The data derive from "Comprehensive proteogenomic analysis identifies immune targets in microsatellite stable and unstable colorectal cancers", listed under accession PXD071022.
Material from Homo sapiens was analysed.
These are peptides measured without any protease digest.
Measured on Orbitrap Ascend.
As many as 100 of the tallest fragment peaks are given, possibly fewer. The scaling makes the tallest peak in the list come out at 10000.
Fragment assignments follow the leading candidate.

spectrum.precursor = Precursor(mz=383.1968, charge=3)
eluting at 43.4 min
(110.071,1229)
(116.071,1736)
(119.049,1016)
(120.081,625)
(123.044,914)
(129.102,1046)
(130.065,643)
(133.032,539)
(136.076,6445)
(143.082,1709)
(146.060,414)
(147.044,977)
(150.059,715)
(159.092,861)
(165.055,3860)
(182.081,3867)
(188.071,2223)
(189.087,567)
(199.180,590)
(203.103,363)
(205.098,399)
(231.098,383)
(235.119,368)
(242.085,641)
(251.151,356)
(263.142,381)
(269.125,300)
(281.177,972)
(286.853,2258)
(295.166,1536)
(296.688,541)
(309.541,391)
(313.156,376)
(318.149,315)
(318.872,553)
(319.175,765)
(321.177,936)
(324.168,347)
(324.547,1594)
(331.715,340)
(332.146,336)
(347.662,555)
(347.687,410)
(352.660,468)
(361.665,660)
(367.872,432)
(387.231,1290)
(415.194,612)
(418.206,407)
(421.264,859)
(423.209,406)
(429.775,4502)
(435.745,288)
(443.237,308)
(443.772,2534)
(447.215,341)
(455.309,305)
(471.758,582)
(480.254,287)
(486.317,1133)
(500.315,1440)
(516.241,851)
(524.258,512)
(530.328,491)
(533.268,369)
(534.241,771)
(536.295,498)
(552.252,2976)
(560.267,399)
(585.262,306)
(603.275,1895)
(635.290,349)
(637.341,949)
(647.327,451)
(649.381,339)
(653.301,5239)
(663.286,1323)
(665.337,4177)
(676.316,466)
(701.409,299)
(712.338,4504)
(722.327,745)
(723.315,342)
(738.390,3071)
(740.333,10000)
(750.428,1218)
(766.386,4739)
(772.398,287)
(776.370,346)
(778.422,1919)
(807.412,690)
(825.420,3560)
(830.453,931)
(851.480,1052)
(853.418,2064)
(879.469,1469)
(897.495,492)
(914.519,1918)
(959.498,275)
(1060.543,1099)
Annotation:
182.081 y1
295.166 y2
701.409 y5
830.453 y6
959.498 y7
480.254 y7^2
1060.543 y8
189.087 b2
603.275 b5
740.333 b6
853.418 b7
585.262 b5-H2O
722.327 b6-H2O
361.665 b6-H2O^2
418.206 b7-H2O^2
712.338 a6
825.420 a7
415.194 EER internal
423.209 ERH internal
516.241 TEER internal
536.295 ERHL internal
552.252 EERH internal
110.071 immonium H
136.076 immonium Y
Peptide call: STEERHLLY 0.99
Theoretical neutral mass: 1146.5669 Da
Mass error: +1.4 ppm
Share of listed intensity explained: 37%
Bonds covered: 8 of 8
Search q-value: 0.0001
Protein's organism: Homo sapiens
Observed mass: 1146.569 Da